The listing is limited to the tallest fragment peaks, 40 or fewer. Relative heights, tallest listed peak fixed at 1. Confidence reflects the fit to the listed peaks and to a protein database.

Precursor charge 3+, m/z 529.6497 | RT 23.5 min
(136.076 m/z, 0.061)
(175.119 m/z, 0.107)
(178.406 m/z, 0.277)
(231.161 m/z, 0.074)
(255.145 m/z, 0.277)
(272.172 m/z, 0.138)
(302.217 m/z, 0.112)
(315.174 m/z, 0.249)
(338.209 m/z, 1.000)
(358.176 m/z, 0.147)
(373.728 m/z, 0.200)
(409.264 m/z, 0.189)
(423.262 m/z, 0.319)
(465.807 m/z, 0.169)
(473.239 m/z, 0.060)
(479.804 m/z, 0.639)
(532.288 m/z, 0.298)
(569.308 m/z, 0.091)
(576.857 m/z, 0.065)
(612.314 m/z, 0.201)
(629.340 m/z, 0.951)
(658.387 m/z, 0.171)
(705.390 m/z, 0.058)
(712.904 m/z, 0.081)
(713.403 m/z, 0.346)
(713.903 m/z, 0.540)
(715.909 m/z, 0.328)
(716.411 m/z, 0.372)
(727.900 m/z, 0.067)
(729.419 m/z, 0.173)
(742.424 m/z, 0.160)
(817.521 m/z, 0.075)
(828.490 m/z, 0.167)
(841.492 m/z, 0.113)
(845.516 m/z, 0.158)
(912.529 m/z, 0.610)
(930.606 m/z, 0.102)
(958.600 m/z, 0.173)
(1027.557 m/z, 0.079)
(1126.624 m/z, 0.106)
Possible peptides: {"[TMTpro]-RRLN[Deamidated]ILEDPR": "70%", "[TMTpro]-RR[Deamidated]LNILEDPR": "20%"}
Source protein: Zinc finger protein neuro-d4 (DPF1, Q92782)
Residues: 82-91
Organism: Homo sapiens
Observed mass: 1585.927 Da
Peak annotations (best match): [(175.119, "y1"), (231.161, "b1^2"), (255.145, "y2-17"), (272.172, "y2"), (423.262, "b4^2"), (479.804, "b5^2"), (658.387, "b8^2"), (828.490, "b4-17"), (845.516, "b4"), (958.600, "b5"), (1126.624, "y9")]

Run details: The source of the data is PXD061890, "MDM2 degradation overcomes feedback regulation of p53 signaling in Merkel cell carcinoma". Sample: Homo sapiens. Digestion enzyme: trypsin. Recorded with HCD fragmentation (instrument: Orbitrap Fusion Lumos).